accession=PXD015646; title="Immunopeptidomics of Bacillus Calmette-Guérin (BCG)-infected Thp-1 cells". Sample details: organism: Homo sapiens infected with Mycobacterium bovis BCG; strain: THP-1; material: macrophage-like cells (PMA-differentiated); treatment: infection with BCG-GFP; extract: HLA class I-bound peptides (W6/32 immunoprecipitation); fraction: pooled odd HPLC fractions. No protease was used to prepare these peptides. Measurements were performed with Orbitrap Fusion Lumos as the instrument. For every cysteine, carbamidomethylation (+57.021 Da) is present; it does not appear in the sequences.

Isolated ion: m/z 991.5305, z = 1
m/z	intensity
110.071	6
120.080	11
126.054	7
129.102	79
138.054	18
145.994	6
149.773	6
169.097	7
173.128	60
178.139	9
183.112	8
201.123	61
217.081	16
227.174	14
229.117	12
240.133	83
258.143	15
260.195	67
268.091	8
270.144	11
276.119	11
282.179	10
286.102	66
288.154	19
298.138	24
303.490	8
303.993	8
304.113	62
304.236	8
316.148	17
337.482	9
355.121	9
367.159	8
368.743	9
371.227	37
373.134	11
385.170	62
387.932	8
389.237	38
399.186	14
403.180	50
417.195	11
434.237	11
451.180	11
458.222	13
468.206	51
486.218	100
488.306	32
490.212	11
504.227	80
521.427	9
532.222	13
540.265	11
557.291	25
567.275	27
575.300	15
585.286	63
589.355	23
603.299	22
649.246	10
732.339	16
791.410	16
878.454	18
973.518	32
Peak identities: 173.128 -> a(2), 201.123 -> b(2), 217.081 -> int DT, 229.117 -> int VE, 240.133 -> int EK-H2O, 258.143 -> int EK, 260.195 -> y(2), 286.102 -> int SDT-H2O, 288.154 -> b(3), 298.138 -> int LSD-H2O, 304.113 -> int SDT, 316.148 -> int LSD, 371.227 -> y(3)-H2O, 385.170 -> b(4)-H2O, 389.237 -> y(3), 403.180 -> b(4), 417.195 -> int LSDT, 486.218 -> b(5)-H2O, 488.306 -> y(4), 504.227 -> b(5), 575.300 -> a(6), 585.286 -> b(6)-H2O, 589.355 -> y(5), 603.299 -> b(6), 732.339 -> b(7), 791.410 -> y(7), 973.518 -> prec-H2O
Candidate: SLSDTVEKL (confidence 99%)
Elemental formula: C42H74N10O17
Error: -0.1 ppm
Neutral mass: 990.523 Da